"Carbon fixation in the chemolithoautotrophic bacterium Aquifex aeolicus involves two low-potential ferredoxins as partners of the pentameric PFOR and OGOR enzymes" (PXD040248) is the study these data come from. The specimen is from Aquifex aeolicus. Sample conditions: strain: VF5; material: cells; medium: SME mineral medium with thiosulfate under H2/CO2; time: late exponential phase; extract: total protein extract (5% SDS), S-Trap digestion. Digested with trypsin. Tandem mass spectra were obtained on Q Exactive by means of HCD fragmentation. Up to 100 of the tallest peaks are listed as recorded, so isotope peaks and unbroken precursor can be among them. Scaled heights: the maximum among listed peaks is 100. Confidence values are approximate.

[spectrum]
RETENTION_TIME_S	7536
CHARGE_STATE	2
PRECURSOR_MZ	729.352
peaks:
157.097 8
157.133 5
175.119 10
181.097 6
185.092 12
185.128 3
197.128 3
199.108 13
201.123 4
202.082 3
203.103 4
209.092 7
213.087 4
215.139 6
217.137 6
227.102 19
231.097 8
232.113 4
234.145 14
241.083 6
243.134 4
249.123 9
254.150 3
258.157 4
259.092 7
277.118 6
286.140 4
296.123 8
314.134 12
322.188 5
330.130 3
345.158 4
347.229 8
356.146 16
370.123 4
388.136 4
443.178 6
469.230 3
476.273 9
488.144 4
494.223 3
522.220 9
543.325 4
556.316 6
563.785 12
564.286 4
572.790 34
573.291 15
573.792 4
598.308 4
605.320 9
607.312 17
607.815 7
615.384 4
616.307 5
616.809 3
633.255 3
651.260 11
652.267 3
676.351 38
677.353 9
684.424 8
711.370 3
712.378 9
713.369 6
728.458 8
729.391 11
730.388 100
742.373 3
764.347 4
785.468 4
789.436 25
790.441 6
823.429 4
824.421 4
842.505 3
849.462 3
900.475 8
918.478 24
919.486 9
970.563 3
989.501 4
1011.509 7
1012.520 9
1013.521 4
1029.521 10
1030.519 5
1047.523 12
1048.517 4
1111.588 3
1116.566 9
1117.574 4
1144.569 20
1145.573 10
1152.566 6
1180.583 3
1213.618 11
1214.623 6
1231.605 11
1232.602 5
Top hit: EPSPEEIAEELSK (high, 99%)
PTMs: none
Formula: C62H100N14O26
Calculated monoisotopic mass: 1456.6933 Da
Bonds covered: 10 of 12
From protein: RNA polymerase sigma factor RpoS (rpoS, O67437)
Protein positions: 144-156
Residues whose order the peaks leave open: E1-P2, S12-K13
Interpreted peaks: internal PS-CO 157.097; internal IA-CO 157.133; internal PS 185.092; internal IA 185.128; a2 199.108; internal LS 201.123; b2-H2O 209.092; internal EI-CO 215.139; b2 227.102; internal EE-CO 231.097; y2 234.145; internal EE-H2O 241.083; internal EI 243.134; internal EE 259.092; a3 286.140; b3-H2O 296.123; b3 314.134; internal AEE 330.130; y3 347.229; internal PEE 356.146; internal SPEE 443.178; internal PEEI 469.230; y4 476.273; b5-H2O 522.220; y10-H2O++ 563.785; y10-H2O++ isotope 564.286; y10++ 572.790; y10++ isotope 573.291; y10++ 2nd isotope 573.792; y5 605.320; y11++ 616.307; y11++ isotope 616.809; b6-H2O 651.260; b6-H2O isotope 652.267; y6 676.351; y6 isotope 677.353; b7-H2O 764.347; y7 789.436; y7 isotope 790.441; y8-H2O 900.475; y8 918.478; y8 isotope 919.486; y9 1047.523; y10 1144.569; y10 isotope 1145.573; y11 1231.605; y11 isotope 1232.602